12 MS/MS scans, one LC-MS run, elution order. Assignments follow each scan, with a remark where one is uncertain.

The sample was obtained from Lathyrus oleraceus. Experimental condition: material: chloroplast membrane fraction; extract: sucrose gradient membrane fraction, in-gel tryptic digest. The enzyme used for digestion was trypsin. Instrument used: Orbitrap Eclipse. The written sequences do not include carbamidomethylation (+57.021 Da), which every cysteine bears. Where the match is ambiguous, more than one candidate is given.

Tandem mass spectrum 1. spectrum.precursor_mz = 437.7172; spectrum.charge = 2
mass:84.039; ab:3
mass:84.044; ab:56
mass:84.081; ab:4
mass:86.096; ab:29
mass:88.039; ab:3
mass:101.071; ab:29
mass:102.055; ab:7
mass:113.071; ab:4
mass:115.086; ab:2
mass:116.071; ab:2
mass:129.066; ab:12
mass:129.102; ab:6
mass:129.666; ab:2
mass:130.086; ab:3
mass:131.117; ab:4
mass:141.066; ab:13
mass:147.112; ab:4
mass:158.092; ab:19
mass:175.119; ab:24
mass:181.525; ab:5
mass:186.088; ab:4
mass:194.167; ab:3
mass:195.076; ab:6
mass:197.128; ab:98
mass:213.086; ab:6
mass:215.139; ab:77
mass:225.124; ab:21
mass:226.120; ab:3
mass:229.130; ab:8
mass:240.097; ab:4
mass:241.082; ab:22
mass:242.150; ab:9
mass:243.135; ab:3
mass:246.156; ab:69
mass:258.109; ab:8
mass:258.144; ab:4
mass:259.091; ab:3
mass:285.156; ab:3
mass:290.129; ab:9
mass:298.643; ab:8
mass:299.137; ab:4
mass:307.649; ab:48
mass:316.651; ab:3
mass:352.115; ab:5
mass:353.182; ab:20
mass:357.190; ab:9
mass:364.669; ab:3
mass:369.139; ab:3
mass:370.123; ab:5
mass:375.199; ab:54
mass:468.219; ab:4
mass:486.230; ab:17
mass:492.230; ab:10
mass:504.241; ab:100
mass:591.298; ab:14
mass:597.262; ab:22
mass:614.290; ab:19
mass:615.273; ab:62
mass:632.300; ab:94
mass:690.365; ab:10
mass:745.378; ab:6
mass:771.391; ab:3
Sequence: ELQEEAR 99%
Error: +0.7 ppm | Backbone bonds with an ion: 6 of 6 | Residues the ladder does not order: none
Interpreted peaks: 504.241 -> y4+, 632.300 -> y5+, 215.139 -> a2+, 246.156 -> y2+, 615.273 -> y5-NH3+, 84.044 -> imm(E-H2O), 375.199 -> y3+, 307.649 -> y5-H2O++, 86.096 -> imm(L/I), 101.071 -> imm(Q), 175.119 -> y1+, 241.082 -> internal EE-H2O, 225.124 -> b2-H2O+, 353.182 -> b3-H2O+, 158.092 -> y1-NH3+, 614.290 -> y5-H2O+, 486.230 -> y4-H2O+, 357.190 -> y3-H2O+, 242.150 -> internal LQ, 229.130 -> y2-NH3+, 258.109 -> internal QE, 102.055 -> a1+, 745.378 -> y6+, 240.097 -> internal QE-H2O, 243.135 -> b2+, 259.091 -> internal EE, 316.651 -> y5++
Probably co-isolated: NAVVSEEK, charge 2, m/z 438.23; its peaks: 147.112 -> y1+, 186.088 -> b2+, 285.156 -> b3+, 492.230 -> y4+, 591.298 -> y5+, 690.365 -> y6+

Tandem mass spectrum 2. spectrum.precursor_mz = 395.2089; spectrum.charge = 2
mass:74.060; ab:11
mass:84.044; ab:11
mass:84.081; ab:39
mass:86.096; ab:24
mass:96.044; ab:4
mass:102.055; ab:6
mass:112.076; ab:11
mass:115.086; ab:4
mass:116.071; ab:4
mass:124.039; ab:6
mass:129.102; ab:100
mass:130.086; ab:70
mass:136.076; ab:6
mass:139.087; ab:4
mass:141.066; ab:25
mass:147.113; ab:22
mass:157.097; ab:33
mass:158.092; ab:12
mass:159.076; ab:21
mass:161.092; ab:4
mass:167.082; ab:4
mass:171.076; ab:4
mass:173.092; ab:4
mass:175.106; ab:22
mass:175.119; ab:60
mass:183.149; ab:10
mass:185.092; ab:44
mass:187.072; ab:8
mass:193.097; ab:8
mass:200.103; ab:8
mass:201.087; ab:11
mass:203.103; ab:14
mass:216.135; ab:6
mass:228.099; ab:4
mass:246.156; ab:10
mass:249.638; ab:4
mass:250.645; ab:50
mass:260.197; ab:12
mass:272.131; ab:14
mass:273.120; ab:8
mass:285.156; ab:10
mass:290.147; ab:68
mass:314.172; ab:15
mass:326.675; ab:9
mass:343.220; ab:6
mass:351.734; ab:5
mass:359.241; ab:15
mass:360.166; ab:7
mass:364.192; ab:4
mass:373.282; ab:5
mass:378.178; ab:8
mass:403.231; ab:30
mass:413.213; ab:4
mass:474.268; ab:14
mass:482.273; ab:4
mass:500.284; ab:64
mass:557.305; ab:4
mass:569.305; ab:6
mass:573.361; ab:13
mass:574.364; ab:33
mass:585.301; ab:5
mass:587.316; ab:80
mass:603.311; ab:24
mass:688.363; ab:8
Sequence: TGEVIDR 65% / TEIGVDR 5%
Different peptides fit this precursor.
Interpreted peaks, taking the likeliest candidate: 290.147 -> y2+, 175.119 -> y1+, 403.231 -> y3+, 141.066 -> b2-H2O+, 86.096 -> imm(L/I), 159.076 -> b2+, 158.092 -> y1-NH3+, 74.060 -> a1+, 84.044 -> imm(E-H2O), 273.120 -> y2-NH3+, 688.363 -> y6+, 102.055 -> imm(E)

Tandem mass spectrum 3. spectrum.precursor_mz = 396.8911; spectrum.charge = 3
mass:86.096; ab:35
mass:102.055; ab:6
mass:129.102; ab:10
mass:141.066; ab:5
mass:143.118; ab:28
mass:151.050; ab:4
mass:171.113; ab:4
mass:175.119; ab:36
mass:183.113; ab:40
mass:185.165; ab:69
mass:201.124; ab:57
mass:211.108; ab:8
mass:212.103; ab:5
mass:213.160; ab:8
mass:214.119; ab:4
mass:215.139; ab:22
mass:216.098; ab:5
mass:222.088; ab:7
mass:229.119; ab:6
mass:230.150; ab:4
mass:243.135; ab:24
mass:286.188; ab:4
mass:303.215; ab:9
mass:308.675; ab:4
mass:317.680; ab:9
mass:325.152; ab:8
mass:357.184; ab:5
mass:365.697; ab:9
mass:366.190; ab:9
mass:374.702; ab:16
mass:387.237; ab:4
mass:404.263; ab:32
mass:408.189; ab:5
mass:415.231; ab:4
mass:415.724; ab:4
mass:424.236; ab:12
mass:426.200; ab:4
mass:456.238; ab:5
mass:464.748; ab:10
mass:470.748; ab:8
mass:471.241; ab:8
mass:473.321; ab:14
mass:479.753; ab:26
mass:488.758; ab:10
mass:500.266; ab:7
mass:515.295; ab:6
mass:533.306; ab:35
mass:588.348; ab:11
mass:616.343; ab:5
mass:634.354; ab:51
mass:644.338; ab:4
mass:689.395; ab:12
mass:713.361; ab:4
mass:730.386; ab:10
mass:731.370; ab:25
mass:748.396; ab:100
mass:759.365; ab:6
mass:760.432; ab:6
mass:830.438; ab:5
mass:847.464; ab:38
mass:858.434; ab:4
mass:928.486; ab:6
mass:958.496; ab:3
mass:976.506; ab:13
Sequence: VIEVNTETKR 99%
Error: +0.4 ppm | Backbone bonds with an ion: 8 of 9 | Residues the ladder does not order: V1-I2
Interpreted peaks: 748.396 -> y6+, 185.165 -> a2+, 201.124 -> internal EV-CO, 634.354 -> y5+, 847.464 -> y7+, 175.119 -> y1+, 533.306 -> y4+, 86.096 -> imm(L/I), 404.263 -> y3+, 479.753 -> y8-H2O++, 731.370 -> y6-NH3+, 243.135 -> internal IE, 215.139 -> internal IE-CO, 374.702 -> y6++, 976.506 -> y8+, 424.236 -> y7++, 488.758 -> y8++, 730.386 -> y6-H2O+, 303.215 -> y2+, 365.697 -> y6-H2O++, 366.190 -> y6-NH3++, 317.680 -> y5++, 211.108 -> internal EV-H2O, 213.160 -> b2+, 515.295 -> y4-H2O+, 102.055 -> imm(E), 229.119 -> internal EV, 616.343 -> y5-H2O+, 830.438 -> y7-NH3+, 216.098 -> internal NT, 387.237 -> y3-NH3+, 214.119 -> internal VN, 286.188 -> y2-NH3+, 308.675 -> y5-H2O++, 230.150 -> internal TK, 415.724 -> y7-NH3++, 415.231 -> y7-H2O++, 958.496 -> y8-H2O+

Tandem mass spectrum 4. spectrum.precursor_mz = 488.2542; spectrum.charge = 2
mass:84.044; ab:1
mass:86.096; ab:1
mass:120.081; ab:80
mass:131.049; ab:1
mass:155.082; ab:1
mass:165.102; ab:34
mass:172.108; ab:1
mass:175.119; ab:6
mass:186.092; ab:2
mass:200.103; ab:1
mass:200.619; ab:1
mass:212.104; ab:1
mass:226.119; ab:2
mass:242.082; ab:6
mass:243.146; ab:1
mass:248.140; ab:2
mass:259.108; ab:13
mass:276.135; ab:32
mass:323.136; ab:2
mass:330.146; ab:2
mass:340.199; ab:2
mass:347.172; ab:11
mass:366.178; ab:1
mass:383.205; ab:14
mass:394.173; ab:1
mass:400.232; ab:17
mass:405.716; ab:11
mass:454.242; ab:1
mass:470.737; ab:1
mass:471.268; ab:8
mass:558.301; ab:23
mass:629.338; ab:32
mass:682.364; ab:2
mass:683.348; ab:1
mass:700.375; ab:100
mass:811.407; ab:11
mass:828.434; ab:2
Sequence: FQAASAPGAR 99%
Error: +0.5 ppm | Backbone bonds with an ion: 7 of 9 | Residues the ladder does not order: P7-A9
Interpreted peaks: 700.375 -> y8+, 120.081 -> imm(F), 276.135 -> b2+, 629.338 -> y7+, 558.301 -> y6+, 400.232 -> y4+, 383.205 -> y4-NH3+, 259.108 -> b2-NH3+, 811.407 -> y9-NH3+, 405.716 -> y9-H2O++, 347.172 -> b3+, 471.268 -> y5+, 175.119 -> y1+, 682.364 -> y8-H2O+, 828.434 -> y9+, 226.119 -> internal APG, 330.146 -> b3-NH3+, 248.140 -> a2+, 454.242 -> y5-NH3+, 155.082 -> internal PG, 200.103 -> internal QA, 172.108 -> internal QA-CO, 683.348 -> y8-NH3+, 84.044 -> imm(Q-NH3)

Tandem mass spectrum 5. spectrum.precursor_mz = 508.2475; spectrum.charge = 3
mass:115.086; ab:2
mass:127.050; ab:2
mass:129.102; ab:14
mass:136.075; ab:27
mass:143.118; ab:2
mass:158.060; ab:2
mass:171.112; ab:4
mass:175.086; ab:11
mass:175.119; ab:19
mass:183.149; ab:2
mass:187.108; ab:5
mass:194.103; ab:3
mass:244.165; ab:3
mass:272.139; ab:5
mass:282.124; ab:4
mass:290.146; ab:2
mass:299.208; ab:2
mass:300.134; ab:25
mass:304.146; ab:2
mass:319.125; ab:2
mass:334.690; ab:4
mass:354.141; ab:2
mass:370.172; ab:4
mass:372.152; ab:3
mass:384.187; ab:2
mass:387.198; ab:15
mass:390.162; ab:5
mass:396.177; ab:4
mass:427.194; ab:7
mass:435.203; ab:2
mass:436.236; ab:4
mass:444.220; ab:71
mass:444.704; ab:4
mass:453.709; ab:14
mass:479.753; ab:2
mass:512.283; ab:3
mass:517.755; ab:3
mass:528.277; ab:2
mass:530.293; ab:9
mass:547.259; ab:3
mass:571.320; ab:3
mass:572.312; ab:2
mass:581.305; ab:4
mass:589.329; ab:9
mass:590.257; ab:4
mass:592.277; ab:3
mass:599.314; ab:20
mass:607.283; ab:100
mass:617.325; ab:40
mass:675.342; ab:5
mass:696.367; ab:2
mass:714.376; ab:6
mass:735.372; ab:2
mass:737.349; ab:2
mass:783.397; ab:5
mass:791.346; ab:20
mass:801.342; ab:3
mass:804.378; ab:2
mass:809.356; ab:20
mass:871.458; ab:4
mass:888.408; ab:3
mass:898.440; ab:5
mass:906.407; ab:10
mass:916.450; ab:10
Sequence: no confident match

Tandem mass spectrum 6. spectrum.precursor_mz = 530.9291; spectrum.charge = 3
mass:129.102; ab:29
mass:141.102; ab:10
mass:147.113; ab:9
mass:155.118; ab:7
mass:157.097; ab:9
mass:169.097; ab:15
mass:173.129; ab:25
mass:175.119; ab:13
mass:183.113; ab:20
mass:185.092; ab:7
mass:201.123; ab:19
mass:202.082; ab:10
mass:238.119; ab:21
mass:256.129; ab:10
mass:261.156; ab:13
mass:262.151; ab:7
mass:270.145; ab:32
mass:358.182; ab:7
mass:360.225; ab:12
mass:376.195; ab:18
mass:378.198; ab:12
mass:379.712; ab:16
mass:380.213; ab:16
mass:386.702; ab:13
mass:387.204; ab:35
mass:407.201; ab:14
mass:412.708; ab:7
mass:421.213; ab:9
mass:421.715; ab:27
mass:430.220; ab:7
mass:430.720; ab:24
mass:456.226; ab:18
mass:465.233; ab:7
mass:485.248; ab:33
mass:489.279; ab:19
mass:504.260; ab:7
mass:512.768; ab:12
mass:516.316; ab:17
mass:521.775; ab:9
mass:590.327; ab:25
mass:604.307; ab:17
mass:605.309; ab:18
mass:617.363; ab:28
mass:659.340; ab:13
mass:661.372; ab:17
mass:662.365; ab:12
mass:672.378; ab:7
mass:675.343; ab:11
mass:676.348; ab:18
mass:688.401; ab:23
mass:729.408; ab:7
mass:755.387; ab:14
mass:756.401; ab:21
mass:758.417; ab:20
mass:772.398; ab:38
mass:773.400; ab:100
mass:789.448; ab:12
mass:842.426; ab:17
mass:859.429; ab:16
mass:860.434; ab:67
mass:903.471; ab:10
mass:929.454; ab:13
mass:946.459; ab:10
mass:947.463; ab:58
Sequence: unidentified

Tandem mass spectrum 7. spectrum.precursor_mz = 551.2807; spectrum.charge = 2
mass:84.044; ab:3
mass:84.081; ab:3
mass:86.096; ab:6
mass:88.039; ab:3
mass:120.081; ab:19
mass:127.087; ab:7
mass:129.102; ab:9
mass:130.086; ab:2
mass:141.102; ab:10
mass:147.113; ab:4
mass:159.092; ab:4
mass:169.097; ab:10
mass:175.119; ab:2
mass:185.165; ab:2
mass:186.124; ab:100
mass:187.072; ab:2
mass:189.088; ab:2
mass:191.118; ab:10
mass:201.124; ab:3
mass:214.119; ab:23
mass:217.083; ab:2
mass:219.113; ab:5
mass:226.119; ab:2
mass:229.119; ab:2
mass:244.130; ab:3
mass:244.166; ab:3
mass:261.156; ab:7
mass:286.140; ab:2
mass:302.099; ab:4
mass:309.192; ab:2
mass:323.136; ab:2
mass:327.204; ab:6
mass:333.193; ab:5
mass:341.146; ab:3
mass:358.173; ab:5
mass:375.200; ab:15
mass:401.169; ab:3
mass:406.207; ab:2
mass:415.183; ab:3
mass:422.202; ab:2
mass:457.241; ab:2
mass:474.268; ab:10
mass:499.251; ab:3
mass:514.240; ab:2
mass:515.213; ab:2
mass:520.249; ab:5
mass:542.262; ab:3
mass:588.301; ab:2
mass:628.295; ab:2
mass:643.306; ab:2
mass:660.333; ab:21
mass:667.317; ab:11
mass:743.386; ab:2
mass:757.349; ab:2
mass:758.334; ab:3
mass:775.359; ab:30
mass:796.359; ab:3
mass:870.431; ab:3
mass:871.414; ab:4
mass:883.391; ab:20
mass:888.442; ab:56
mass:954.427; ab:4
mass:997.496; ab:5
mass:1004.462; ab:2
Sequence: NVLDGEVNNK 99%
Error: +0.6 ppm | Backbone bonds with an ion: 8 of 9 | Residues the ladder does not order: N1-V2
Interpreted peaks: 186.124 -> a2+, 888.442 -> y8+, 775.359 -> y7+, 214.119 -> b2+, 660.333 -> y6+, 375.200 -> y3+, 474.268 -> y4+, 129.102 -> y1-H2O+, 261.156 -> y2+, 86.096 -> imm(L/I), 327.204 -> b3+, 358.173 -> y3-NH3+, 302.099 -> internal DGE, 871.414 -> y8-NH3+, 147.113 -> y1+, 84.081 -> imm(K-NH3), 84.044 -> imm(E-H2O), 870.431 -> y8-H2O+, 244.130 -> y2-NH3+, 401.169 -> internal DGEV, 415.183 -> internal LDGE, 499.251 -> b5+, 88.039 -> imm(D), 758.334 -> y7-NH3+, 201.124 -> internal LD-CO, 286.140 -> internal LDG, 130.086 -> y1-NH3+, 757.349 -> y7-H2O+, 643.306 -> y6-NH3+, 229.119 -> internal LD, 628.295 -> b6+, 457.241 -> y4-NH3+, 309.192 -> b3-H2O+, 187.072 -> internal GE

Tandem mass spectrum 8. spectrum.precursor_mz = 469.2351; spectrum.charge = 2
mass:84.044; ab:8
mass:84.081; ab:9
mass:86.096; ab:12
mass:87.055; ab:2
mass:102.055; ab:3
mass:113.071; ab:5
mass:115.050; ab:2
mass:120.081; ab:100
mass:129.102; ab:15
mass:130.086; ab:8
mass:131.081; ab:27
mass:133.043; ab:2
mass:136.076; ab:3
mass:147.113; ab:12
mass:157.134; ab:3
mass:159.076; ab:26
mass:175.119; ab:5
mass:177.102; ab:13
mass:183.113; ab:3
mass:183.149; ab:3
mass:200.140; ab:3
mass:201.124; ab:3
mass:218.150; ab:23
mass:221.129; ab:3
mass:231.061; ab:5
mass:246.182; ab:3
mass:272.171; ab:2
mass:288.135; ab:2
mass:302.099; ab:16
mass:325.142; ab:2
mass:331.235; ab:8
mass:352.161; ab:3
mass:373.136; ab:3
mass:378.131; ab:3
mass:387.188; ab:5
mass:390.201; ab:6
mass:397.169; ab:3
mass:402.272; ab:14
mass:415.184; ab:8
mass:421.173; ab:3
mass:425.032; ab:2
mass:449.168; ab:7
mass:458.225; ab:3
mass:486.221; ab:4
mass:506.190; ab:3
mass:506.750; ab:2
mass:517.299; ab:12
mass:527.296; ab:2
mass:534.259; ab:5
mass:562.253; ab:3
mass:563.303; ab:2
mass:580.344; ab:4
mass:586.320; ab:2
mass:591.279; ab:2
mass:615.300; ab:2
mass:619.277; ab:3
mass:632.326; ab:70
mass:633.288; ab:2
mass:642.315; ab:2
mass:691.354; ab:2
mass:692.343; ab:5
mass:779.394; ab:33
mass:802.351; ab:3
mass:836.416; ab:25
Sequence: unidentified

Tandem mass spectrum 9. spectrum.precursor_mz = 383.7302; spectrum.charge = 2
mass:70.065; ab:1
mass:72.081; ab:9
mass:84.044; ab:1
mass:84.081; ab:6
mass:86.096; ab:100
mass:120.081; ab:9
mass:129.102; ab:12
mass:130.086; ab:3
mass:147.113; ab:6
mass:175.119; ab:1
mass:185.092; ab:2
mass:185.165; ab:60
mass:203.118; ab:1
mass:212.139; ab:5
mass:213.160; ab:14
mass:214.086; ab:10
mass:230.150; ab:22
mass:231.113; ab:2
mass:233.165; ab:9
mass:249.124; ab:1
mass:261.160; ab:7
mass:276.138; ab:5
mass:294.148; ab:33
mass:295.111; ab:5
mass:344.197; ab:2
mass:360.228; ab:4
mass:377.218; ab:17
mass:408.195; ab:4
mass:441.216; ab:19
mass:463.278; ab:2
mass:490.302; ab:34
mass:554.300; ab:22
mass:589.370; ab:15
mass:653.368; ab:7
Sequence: no confident match

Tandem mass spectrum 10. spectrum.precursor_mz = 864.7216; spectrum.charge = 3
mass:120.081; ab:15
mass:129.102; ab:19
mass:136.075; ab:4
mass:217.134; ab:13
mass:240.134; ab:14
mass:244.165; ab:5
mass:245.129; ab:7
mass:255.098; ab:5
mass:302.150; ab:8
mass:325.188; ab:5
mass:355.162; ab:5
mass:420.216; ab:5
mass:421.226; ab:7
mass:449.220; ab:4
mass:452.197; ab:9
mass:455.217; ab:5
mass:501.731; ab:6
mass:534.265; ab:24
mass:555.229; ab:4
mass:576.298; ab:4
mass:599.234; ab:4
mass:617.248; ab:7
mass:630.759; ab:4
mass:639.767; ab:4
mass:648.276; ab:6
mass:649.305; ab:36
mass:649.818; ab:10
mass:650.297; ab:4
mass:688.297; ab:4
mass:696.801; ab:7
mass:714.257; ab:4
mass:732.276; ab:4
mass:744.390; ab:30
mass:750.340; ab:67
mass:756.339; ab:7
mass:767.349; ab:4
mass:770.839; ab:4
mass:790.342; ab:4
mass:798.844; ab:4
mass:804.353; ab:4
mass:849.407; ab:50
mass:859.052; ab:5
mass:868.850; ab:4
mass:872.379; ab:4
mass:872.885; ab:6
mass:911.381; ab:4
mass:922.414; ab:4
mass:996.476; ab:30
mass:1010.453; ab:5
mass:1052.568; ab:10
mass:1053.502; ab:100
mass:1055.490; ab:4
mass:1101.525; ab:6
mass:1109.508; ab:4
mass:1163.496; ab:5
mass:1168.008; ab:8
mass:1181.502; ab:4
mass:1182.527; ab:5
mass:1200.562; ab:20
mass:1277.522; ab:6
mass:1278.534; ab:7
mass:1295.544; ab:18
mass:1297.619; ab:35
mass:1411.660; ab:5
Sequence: EKDEDDKSSFNPFGFVTDNASSR 99%
Error: +0.7 ppm | Backbone bonds with an ion: 12 of 22 | Residues the ladder does not order: E1-K2, D3-D5, K7-F10, T17-D18, A20-R23
Interpreted peaks: 1053.502 -> y10+, 750.340 -> y7+, 849.407 -> y8+, 649.305 -> y12++, 1297.619 -> y12+, 996.476 -> y9+, 534.265 -> y5+, 1200.562 -> y11+, 1295.544 -> b11+, 120.081 -> imm(F), 240.134 -> b2-H2O+, 1168.008 -> y21++, 302.150 -> internal PFG, 245.129 -> y2-NH3+, 1278.534 -> b11-H2O+ isotope, 617.248 -> b5+, 696.801 -> b12++, 1277.522 -> b11-H2O+, 872.885 -> b15++ isotope, 648.276 -> b11++, 1411.660 -> y13+, 1163.496 -> b10-H2O+, 420.216 -> y4+, 355.162 -> b3-H2O+, 859.052 -> p-NH3+++, 872.379 -> b15++, 639.767 -> b11-NH3++, 798.844 -> b14++, 714.257 -> b6-H2O+, 732.276 -> b6+, 449.220 -> internal PFGF, 599.234 -> b5-H2O+, 688.297 -> b12-NH3++, 790.342 -> b14-NH3++, 1181.502 -> b10+

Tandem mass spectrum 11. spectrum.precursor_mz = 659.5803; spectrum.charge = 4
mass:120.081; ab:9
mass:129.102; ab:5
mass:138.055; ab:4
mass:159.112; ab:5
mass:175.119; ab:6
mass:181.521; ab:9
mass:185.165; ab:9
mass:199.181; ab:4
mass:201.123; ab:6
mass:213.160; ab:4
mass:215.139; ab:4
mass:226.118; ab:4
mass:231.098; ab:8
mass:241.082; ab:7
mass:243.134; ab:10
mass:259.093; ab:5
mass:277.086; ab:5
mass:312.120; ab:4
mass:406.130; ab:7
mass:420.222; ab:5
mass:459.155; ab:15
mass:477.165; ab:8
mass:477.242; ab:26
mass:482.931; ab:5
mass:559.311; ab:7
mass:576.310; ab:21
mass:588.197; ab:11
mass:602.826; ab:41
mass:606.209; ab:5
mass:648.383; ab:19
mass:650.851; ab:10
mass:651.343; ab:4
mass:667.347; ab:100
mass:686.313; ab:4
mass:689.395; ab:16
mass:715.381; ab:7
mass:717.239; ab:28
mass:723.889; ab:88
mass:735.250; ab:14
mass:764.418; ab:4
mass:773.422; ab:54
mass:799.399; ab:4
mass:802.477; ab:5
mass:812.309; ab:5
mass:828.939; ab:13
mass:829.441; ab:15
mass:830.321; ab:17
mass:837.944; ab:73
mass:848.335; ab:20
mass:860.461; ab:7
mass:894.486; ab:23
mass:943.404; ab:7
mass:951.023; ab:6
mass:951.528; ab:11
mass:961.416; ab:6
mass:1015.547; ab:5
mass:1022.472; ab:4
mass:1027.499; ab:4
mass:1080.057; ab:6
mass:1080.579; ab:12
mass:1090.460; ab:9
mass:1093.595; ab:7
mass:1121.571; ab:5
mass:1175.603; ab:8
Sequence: EEAM[Oxidation]EELIEVIESTRPDKFTPR 99%
Error: +2.8 ppm | Backbone bonds with an ion: 14 of 21 | Residues the ladder does not order: A3-M4, T14-R15, P16-D17, K18-P21
Interpreted peaks: 667.347 -> y11++, 723.889 -> y12++, 837.944 -> y14++, 773.422 -> y13++, 602.826 -> y10++, 717.239 -> b6-H2O+, 894.486 -> y15++, 848.335 -> b7+, 648.383 -> y5+, 830.321 -> b7-H2O+, 459.155 -> b4-H2O+, 829.441 -> y14-H2O++ isotope, 735.250 -> b6+, 828.939 -> y14-H2O++, 588.197 -> b5-H2O+, 951.528 -> y16++ isotope, 243.134 -> internal EL, 120.081 -> imm(F), 1090.460 -> b9+, 185.165 -> internal VI-CO, 231.098 -> a2+, 477.165 -> b4+, 715.381 -> y12-NH3++, 406.130 -> internal M[Oxidation]EE, 241.082 -> b2-H2O+, 559.311 -> y9++, 860.461 -> y7+, 943.404 -> b8-H2O+, 951.023 -> y16++, 961.416 -> b8+, 175.119 -> y1+, 606.209 -> b5+, 1015.547 -> y17++, 277.086 -> internal M[Oxidation]E, 482.931 -> y12+++, 259.093 -> b2+, 213.160 -> internal VI, 215.139 -> internal EL-CO, 312.120 -> b3-H2O+, 764.418 -> y13-H2O++

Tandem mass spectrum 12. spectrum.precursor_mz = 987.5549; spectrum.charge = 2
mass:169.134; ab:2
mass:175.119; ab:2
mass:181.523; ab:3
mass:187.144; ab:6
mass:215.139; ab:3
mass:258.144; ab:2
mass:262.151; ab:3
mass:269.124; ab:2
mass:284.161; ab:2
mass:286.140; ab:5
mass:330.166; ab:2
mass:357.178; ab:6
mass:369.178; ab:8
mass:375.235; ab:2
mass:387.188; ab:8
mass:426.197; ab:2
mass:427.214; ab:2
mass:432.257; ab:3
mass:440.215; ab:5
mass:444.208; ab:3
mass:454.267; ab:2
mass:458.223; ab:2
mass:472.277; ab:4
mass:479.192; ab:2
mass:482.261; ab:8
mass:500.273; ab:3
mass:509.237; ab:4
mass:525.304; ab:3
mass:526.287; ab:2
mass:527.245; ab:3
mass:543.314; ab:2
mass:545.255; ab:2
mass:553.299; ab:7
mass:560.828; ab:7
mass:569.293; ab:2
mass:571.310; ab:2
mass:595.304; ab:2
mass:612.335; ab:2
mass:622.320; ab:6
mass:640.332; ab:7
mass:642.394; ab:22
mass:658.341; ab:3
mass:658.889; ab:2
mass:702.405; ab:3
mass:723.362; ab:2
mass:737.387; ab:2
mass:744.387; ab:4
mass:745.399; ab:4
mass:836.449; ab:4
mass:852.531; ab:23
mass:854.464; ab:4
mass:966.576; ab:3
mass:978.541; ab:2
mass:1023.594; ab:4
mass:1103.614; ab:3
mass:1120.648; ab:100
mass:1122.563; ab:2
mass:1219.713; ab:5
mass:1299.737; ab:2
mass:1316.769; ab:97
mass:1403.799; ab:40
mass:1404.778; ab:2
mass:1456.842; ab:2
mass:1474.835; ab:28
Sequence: TIDGLASPVPGNPLPLGLSR 99%
Error: +0.3 ppm | Backbone bonds with an ion: 16 of 19 | Residues the ladder does not order: T1-I2, P13-L14, P15-L16
Interpreted peaks: 1120.648 -> y11+, 1316.769 -> y13+, 1403.799 -> y14+, 1474.835 -> y15+, 852.531 -> y8+, 642.394 -> y6+, 387.188 -> b4+, 369.178 -> b4-H2O+, 482.261 -> b5-H2O+, 640.332 -> b7-H2O+, 553.299 -> b6-H2O+, 560.828 -> y11++, 187.144 -> a2+, 357.178 -> internal DGLA, 286.140 -> internal IDG, 1219.713 -> y12+, 472.277 -> a5+, 854.464 -> b9+, 836.449 -> b9-H2O+, 1023.594 -> y10+, 658.341 -> b7+, 966.576 -> y9+, 262.151 -> y2+, 432.257 -> y4+, 702.405 -> y14++, 215.139 -> b2+, 1103.614 -> y11-NH3+, 500.273 -> b5+, 175.119 -> y1+, 978.541 -> p-H2O++, 571.310 -> b6+, 737.387 -> b8-H2O+, 269.124 -> internal PGN, 284.161 -> internal SPV, 1299.737 -> y13-NH3+, 543.314 -> a6+, 658.889 -> y13++, 375.235 -> y3+, 330.166 -> b3+, 258.144 -> internal GLS